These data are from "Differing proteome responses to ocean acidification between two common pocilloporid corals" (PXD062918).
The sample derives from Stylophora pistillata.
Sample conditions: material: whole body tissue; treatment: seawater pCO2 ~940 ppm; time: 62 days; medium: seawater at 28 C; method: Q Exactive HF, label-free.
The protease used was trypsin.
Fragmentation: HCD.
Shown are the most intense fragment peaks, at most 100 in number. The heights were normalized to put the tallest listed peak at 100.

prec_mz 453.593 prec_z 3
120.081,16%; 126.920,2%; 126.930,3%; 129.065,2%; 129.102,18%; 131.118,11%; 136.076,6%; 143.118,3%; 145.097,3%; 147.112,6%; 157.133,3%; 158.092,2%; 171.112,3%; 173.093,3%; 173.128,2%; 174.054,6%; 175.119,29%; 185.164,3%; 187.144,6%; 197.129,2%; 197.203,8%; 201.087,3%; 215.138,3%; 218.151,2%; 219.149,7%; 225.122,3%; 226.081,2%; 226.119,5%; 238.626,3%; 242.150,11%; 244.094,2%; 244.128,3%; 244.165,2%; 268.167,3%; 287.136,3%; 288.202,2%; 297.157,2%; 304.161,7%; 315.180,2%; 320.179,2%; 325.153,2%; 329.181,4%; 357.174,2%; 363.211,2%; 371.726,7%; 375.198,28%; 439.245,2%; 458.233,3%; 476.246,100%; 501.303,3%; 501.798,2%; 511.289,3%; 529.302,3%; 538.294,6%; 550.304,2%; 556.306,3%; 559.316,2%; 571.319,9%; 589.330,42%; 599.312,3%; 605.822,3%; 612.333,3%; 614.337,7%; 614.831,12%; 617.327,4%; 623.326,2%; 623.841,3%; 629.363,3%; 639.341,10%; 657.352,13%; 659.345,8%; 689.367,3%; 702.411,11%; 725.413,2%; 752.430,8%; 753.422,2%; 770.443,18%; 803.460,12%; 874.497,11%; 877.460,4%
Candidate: LQDKATLLTAER
Confidence: very strong
Molecular formula: C58H103N17O20 | Calculated monoisotopic mass: 1357.7565 Da | Explained intensity: 69% | Measured neutral mass: 1357.757 Da
Matched peaks: int AT-CO at 145.097; y1-NH3+ at 158.092; int AT at 173.093; y1+ at 175.119; int TL-CO at 187.144; int TL-H2O at 197.129; int AE at 201.087; int TL at 215.138; b2-NH3+ at 225.122; y4++ at 238.626; b2+ at 242.150; int QD at 244.094; int DK at 244.128; y2-NH3+ at 287.136; y2+ at 304.161; b6-H2O++ at 320.179; b6++ at 329.181; b3+ at 357.174; y3+ at 375.198; y4-H2O+ at 458.233; y4+ at 476.246; y9++ at 501.798; b5-H2O+ at 538.294; y10-H2O++ at 550.304; b5+ at 556.306; y10++ at 559.316; y5-H2O+ at 571.319; y5+ at 589.330; y11-H2O++ at 614.337; y11-NH3++ at 614.831; a6+ at 629.363; b6-H2O+ at 639.341; b6+ at 657.352; y6+ at 702.411; b7-H2O+ at 752.430; b7+ at 770.443; y7+ at 803.460; y8+ at 874.497